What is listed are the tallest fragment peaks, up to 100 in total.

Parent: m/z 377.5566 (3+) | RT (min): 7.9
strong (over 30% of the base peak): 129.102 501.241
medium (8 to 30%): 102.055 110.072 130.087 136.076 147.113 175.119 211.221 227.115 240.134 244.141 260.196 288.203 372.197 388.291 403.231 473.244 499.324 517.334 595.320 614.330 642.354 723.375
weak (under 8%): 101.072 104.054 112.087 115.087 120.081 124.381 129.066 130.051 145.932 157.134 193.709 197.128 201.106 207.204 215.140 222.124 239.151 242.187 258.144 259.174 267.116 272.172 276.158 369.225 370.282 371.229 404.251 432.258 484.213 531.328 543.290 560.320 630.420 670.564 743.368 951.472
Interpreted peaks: 147.113: y1, 260.196: y2, 388.291: y3, 517.334: y4, 259.174: y4^2, 630.420: y5, 244.141: b2, 372.197: b3, 501.241: b4, 614.330: b5, 743.368: b6, 129.102: y1-H2O, 130.087: y1-NH3, 242.187: y2-H2O, 370.282: y3-H2O, 499.324: y4-H2O, 371.229: y6-H2O^2, 227.115: b2-NH3, 484.213: b4-NH3, 473.244: a4, 101.072: imm. Q, 102.055: imm. E, 112.087: imm. R-NH3
Sequences that fit: {"SRQELEKLK": 0.99}
PTMs: none
Theoretical neutral mass: 1129.6455 Da
Precursor mass error: +2.2 ppm
Protein match: Myosin-11 (Myh11, O08638)
Order not fixed by the main ion series: S1-R2

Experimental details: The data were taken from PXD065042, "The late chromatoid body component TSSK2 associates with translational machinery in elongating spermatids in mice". Organism: Mus musculus. Sample details: strain: C57BL/6; material: testis lysate; treatment: anti-TSSK2 immunoprecipitation; extract: co-immunoprecipitation on Protein G beads. Digestion was done with trypsin. Mass spectrometer Q Exactive HF, fragmentation HCD.